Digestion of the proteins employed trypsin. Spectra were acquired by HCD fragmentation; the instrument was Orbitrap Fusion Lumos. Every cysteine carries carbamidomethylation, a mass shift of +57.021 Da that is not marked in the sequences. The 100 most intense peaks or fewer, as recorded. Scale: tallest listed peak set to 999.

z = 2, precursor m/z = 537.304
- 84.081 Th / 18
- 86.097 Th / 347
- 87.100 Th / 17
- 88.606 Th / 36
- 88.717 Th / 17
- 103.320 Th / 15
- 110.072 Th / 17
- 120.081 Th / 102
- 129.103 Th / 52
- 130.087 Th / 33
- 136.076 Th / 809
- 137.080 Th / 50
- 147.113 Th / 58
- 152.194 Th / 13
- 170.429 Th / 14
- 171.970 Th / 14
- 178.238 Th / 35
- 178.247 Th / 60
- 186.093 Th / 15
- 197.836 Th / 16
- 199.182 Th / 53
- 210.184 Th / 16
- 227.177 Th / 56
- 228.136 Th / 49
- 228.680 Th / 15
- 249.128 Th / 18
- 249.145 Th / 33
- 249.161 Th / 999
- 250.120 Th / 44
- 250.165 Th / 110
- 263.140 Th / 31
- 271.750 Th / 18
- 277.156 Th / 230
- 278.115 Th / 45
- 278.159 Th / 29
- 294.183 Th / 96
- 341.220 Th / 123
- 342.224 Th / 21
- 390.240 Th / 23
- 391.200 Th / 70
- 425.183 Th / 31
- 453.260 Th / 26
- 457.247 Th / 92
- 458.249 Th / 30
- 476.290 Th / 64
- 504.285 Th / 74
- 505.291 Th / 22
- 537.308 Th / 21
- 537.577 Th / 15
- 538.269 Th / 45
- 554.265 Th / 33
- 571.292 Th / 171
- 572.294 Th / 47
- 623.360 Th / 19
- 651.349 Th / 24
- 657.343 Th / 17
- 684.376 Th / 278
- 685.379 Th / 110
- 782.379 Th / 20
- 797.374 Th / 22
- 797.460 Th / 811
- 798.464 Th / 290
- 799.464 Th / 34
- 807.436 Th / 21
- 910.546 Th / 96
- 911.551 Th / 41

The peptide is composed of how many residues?
8 amino acid residues.

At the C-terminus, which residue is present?
K, lysine.

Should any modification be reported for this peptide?
Modifications to report: none.

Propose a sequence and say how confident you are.
- YIILNYFK, probability 99%

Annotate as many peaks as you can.
249.16: a2; 797.46: y6; 136.08: imm(Y); 86.10: imm(L/I); 798.46: y6 isotope; 684.38: y5; 277.16: b2; 571.29: y4; 341.22: internal-ILN; 250.17: a2 isotope; 685.38: y5 isotope; 120.08: imm(F); 294.18: y2; 910.55: y7; 457.25: y3; 504.29: internal-ILNY; 391.20: internal-LNY; 147.11: y1; 227.18: internal-II; 199.18: internal-II-CO; 129.10: y1-H2O; 137.08: imm(Y) isotope; 228.14: internal-LN; 572.29: y4 isotope; 538.27: internal-LNYF; 278.12: internal-NY; 250.12: internal-NY-CO; 911.55: y7 isotope; 799.46: y6 2nd isotope; 554.27: y4-NH3; 130.09: y1-NH3; 425.18: internal-NYF; 458.25: y3 isotope; 278.16: b2 isotope; 390.24: b3; 505.29: internal-ILNY isotope; 537.31: parent++; 342.22: internal-ILN isotope; 84.08: imm(K-NH3); 87.10: imm(L/I) isotope